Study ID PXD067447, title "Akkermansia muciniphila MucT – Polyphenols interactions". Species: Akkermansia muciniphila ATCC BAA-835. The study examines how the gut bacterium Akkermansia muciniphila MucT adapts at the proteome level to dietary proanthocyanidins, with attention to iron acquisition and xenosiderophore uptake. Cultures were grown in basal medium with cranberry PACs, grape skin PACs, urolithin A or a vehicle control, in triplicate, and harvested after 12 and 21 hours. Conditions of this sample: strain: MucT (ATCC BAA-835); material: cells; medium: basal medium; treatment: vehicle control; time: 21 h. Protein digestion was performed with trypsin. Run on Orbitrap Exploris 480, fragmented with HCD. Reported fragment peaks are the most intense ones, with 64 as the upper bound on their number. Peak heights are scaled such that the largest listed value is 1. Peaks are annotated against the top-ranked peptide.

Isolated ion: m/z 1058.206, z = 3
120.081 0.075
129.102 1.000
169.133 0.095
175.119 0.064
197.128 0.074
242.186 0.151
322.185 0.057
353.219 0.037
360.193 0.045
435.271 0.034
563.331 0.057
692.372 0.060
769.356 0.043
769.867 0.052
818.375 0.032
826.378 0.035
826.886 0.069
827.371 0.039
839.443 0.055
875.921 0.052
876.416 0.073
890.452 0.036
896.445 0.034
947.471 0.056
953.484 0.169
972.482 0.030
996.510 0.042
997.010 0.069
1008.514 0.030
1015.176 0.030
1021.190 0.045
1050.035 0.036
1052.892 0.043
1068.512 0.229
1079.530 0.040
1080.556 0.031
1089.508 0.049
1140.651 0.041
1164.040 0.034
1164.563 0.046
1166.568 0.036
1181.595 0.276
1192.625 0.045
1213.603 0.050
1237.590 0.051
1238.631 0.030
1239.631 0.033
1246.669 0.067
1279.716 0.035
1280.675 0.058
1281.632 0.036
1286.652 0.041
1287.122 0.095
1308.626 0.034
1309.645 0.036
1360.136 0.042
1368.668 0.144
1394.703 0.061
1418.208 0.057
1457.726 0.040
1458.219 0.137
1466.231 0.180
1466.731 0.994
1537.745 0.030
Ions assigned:
175.119	y1 +R
322.185	y2 +F
435.271	y3 +I
563.331	y4 +Q
692.372	y5 +E
839.443	y6 +F
953.484	y7 +N
1068.512	y8 +D
1181.595	y9 +I
1280.675	y10 +V
1394.703	y11 +N
242.186	b2 +LK
996.510	b18^2+
1164.563	y9-17
1089.508	y19-17^2+
360.193	internal-PVY
120.081	imm. F
997.010	b18^2+ isotope
Proposed sequence: LKPVYFVMRDASAANDNVIDNFEQIFR
Est. probability: 0.90
PTMs: none; Elemental formula: C143H218N38O42S; Theoretical neutral mass: 3171.5812 Da; Explained intensity: 27%; Cleavages seen: 12 of 26; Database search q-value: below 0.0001; Species: Akkermansia muciniphila; Observed mass: 3171.596 Da; Residues whose order the peaks leave open: L1-K2, P3-D16